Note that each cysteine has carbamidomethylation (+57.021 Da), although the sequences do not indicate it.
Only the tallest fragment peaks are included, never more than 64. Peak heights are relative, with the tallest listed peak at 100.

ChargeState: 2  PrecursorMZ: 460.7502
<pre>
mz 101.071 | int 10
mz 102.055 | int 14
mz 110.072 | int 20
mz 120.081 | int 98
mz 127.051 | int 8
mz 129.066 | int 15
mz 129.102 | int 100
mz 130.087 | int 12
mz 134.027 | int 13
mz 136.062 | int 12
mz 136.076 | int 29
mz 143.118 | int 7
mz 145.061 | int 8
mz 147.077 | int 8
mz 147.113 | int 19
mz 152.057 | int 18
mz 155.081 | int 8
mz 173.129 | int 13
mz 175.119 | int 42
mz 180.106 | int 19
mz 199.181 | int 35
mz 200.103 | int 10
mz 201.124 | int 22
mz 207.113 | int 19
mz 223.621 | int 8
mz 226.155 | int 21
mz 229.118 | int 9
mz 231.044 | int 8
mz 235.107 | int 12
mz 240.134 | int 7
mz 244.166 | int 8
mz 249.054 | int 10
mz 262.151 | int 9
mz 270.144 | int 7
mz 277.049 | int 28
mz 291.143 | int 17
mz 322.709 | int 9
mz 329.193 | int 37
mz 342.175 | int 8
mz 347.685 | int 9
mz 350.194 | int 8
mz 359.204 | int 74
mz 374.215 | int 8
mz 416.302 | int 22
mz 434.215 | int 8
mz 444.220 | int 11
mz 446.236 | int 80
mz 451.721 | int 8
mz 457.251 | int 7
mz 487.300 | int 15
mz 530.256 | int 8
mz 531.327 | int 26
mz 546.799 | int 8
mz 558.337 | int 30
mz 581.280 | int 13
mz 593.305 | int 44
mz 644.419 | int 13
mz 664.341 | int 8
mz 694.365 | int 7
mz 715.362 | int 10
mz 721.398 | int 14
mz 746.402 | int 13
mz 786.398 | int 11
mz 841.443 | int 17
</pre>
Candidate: AGAYAIQAR (fairly confident, 90%)
PTMs: none
Elemental formula: C40H65N13O12
Mass error: -1.9 ppm
Intensity explained: 14%
Bonds covered: 6 of 8
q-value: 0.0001
Ion assignments:
a2 101.071
b2 129.066
Y immonium 136.076
y1 175.119
b3 200.103
y3 374.215
y4 487.300
y5 558.337
y6 721.398

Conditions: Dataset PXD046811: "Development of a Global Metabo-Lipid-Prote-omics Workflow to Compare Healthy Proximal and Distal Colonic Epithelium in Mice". Sample: Mus musculus. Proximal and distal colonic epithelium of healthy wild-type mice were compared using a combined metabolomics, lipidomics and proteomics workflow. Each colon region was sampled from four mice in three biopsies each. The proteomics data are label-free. Conditions of this sample: genotype: wild type; health: healthy. Digestion protease: trypsin. Spectra were acquired by HCD fragmentation; the instrument was Q Exactive HF-X.